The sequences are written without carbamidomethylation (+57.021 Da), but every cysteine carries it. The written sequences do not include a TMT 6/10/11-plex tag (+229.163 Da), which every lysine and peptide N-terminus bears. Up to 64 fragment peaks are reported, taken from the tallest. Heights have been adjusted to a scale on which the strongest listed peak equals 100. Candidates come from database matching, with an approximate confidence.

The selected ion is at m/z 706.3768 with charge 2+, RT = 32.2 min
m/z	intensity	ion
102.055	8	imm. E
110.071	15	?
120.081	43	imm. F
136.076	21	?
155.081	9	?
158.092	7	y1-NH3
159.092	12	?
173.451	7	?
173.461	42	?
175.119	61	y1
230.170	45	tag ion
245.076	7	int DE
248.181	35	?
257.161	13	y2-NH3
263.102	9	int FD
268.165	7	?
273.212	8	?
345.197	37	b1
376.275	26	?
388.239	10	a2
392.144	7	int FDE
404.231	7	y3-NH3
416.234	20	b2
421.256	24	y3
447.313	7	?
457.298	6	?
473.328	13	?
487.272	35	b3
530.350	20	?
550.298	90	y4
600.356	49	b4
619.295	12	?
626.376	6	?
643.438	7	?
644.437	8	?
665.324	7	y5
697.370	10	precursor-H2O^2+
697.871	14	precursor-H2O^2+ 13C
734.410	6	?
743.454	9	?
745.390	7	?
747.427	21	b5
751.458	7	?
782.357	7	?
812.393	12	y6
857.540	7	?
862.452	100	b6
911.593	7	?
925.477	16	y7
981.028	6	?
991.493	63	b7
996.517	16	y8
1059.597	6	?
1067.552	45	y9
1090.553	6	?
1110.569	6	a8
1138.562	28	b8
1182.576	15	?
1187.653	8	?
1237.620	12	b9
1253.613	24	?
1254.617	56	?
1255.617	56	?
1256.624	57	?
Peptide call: DAALFDEFVR (very strong, 99%)
Formula: C62[13C]4H99N14[15N]O19
Explained intensity: 60%
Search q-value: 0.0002
Species: Homo sapiens
Neutral mass: 1410.739 Da

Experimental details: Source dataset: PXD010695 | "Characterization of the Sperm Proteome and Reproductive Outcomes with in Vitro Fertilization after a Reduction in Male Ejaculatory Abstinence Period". The sample was obtained from Homo sapiens. Experimental condition: material: sperm from semen; clinical group: normal. The protease here was trypsin. Data were collected with HCD fragmentation on Orbitrap Fusion.